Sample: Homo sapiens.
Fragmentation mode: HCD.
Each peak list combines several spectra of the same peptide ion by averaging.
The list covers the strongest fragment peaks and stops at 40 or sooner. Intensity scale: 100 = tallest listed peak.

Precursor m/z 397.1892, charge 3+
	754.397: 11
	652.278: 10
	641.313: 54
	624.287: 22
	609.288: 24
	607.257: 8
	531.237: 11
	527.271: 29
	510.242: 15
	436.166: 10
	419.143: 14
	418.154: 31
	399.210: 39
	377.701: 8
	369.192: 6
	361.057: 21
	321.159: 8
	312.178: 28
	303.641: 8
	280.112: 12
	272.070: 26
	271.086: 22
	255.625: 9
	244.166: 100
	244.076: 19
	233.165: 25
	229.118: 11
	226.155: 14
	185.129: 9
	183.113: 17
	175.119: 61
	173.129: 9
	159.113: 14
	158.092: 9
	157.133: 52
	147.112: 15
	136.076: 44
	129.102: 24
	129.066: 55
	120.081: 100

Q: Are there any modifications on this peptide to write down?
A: Yes - carbamidomethylation on C2.

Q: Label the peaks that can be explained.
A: y(1)+ 175.119, y(2)+ 312.178, y(3)+ 399.210, y(4)+ 527.271, y(5)+ 641.313, y(5)++ 321.159, y(6)+ 754.397, y(6)++ 377.701, b(3)+ 436.166, y(1)-NH3+ 158.092, y(4)-NH3+ 510.242, y(4)-NH3++ 255.625, y(5)-NH3+ 624.287, y(6)-NH3++ 369.192, b(2)-H2O+ 271.086, b(2)-NH3+ 272.070, b(3)-H2O+ 418.154, b(3)-NH3+ 419.143, Imm-F 120.081

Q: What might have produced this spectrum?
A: QC[Carbamidomethyl]FLNQSHR, probability 99%

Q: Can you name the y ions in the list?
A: y1, y2, y3, y4, y5 and y6.

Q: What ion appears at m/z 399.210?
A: Assignment for m/z 399.210: y(3)+, i.e. the last 3 residues (SHR), charge 1+.

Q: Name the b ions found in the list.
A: b3.